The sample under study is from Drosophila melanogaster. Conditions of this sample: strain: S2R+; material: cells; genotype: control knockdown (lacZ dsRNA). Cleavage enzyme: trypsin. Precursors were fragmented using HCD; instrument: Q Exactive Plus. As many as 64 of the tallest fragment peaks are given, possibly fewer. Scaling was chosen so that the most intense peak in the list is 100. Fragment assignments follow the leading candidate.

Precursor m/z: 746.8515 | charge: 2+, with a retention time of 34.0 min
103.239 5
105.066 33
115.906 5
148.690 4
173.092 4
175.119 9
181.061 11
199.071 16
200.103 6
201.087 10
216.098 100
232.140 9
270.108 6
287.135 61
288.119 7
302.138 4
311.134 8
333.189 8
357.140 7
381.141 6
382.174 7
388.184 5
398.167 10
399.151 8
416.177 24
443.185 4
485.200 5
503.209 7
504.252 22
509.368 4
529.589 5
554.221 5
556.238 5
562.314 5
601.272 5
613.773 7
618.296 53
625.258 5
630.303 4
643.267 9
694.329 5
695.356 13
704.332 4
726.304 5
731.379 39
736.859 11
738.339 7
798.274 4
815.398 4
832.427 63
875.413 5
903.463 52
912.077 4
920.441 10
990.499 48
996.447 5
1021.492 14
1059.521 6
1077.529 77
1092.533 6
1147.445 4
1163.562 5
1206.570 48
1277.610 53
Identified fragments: y1 = 175.119; y2 = 232.140; y3 = 333.189; y5 = 504.252; y6 = 618.296; y7 = 731.379; y8 = 832.427; y9 = 903.463; y10 = 990.499; y11 = 1077.529; y12 = 1206.570; y13 = 1277.610; b2 = 216.098; b3 = 287.135; b4 = 416.177; b5 = 503.209; b9 = 875.413; y6-NH3 = 601.272; y8-NH3 = 815.398; y11-H2O = 1059.521; y13-H2O^2 = 630.303; y14-H2O^2 = 694.329; b2-NH3 = 199.071; b3-NH3 = 270.108; b4-H2O = 398.167; b4-NH3 = 399.151; b5-H2O = 485.200; b7-H2O = 643.267; a4 = 388.184; precursor-NH3^2 = 738.339; int(AT) = 173.092; int(QA) = 200.103; int(AE) = 201.087; int(AES) = 288.119
Proposed sequence: SQAESSATINGNTGR (99%)
Modified residues: none
Chemical formula: C57H97N21O26
Monoisotopic mass: 1491.6914 Da
Precursor error: -2.0 ppm
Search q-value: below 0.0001